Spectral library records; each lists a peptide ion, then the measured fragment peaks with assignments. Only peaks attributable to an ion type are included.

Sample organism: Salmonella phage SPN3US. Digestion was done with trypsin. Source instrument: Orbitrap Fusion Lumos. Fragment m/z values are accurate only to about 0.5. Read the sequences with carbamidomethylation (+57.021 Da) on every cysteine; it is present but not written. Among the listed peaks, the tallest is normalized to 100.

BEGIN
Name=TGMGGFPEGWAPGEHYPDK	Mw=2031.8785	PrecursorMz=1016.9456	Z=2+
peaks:
104.14: 22 "Imm-M";
120.22: 20 "Imm-F";
129.10: 27 "y1-18";
147.05: 23 "y1";
244.12: 15 "y2-18";
245.15: 24 "y2-17";
262.15: 36 "y2 or a3";
341.16: 18 "y3-18";
359.23: 85 "y3";
360.25: 18 "y3 13C";
386.20: 42 "b5-18";
404.21: 17 "b5";
505.20: 18 "y4-17";
507.20: 14 "y9^2";
522.31: 32 "y4";
523.22: 52 "a6";
533.17: 42 "b6-18";
551.29: 24 "b6";
659.30: 26 "y5";
942.42: 100 "y8";
1013.40: 34 "y9";
1256.45: 15 "y11"
END
Assignment confidence: 99%

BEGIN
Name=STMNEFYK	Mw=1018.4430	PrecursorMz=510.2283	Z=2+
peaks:
104.21: 38 "Imm-M";
120.18: 14 "Imm-F";
129.24: 35 "y1-18";
136.15: 25 "Imm-Y";
147.12: 44 "y1";
161.11: 66 "a2";
171.17: 20 "b2-18";
189.14: 48 "b2";
292.25: 8 "y2-18 or a3";
302.24: 10 "b3-18";
310.27: 57 "y2";
416.23: 9 "b4-18 or y6^2";
457.34: 35 "y3";
501.31: 25 "precursor-18^2";
586.30: 22 "y4";
700.37: 81 "y5";
701.38: 8 "y5 13C";
831.44: 100 "y6";
832.42: 11 "y6 13C";
932.46: 7 "y7"
END
Assignment confidence: 99%

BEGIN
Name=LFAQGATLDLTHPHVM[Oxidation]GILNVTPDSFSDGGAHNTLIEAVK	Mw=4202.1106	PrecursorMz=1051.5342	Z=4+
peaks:
110.06: 20 "Imm-H";
120.08: 49 "Imm-F";
129.13: 28 "y1-18";
147.13: 32 "y1";
228.15: 19 "y2-18";
233.23: 87 "a2";
261.20: 100 "b2";
314.25: 17 "b3-18";
317.27: 21 "y3";
332.17: 45 "b3";
446.20: 28 "y4";
559.28: 18 "y5";
588.29: 30 "b6";
605.43: 31 "y12^2";
672.45: 23 "y6";
706.37: 21 "y14^2";
773.55: 21 "y7";
887.46: 17 "y8";
929.58: 64 "y18^2";
1024.74: 36 "y9";
1029.47: 30 "y20^2";
1073.76: 21 "b20^2";
1209.71: 23 "y12"
END
Assignment confidence: 99%

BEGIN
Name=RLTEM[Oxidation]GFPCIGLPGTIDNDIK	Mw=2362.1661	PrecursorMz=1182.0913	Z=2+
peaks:
129.14: 33 "a1 or y1-18";
130.06: 34 "y1-17";
147.04: 57 "y1";
242.15: 18 "a2 or y2-18";
260.20: 100 "y2";
375.25: 15 "y3";
472.33: 17 "a4";
489.31: 69 "y4";
490.36: 29 "y4 13C";
500.30: 37 "b4";
543.41: 30 "y10^2";
604.36: 40 "y5";
647.38: 16 "b5";
717.37: 20 "y6";
851.39: 36 "b7";
852.45: 22 "b7 13C";
955.52: 27 "y9-17";
972.51: 84 "y9";
1142.49: 21 "y11";
1143.68: 14 "y11 13C"
END
Assignment confidence: 99%